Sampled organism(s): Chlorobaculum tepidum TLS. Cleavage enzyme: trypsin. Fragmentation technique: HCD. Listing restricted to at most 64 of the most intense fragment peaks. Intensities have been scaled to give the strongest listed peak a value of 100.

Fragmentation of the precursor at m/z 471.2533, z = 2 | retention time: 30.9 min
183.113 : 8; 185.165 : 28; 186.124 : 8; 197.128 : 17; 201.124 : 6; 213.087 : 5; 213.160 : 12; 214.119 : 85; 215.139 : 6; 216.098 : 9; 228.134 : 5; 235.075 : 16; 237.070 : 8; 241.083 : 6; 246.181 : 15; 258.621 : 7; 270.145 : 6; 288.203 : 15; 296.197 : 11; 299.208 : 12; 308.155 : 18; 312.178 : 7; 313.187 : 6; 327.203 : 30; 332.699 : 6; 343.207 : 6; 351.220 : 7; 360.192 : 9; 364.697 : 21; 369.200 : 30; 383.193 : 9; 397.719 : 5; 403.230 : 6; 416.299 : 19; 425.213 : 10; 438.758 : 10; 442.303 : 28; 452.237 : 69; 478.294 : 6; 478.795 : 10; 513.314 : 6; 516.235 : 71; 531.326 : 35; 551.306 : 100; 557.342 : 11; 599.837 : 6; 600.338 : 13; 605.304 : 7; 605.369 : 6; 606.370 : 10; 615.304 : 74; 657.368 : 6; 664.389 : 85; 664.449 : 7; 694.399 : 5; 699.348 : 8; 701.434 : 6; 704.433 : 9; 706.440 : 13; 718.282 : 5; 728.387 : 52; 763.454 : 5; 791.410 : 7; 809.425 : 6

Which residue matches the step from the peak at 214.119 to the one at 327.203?
Gap 113.084: leucine or isoleucine (L/I), residue mass 113.084.

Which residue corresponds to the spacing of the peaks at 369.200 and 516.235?
The step is 147.035; methionine (M) with oxidation has residue mass 147.035 and matches it.

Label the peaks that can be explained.
186.12: a3; 214.12: b3; 258.62: y4²⁺; 299.21: a4; 308.16: y5²⁺; 312.18: y2; 327.20: b4; 332.70: y6-CH4SO²⁺; 360.19: int. LVM[+15.9949]; 364.70: y6²⁺; 369.20: y3; 452.24: y4-CH4SO; 516.24: y4; 551.31: y5-CH4SO; 615.30: y5; 664.39: y6-CH4SO; 728.39: y6; 763.45: y7-CH4SO

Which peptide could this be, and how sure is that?
GGVLVM[+15.9949]GHR (99%)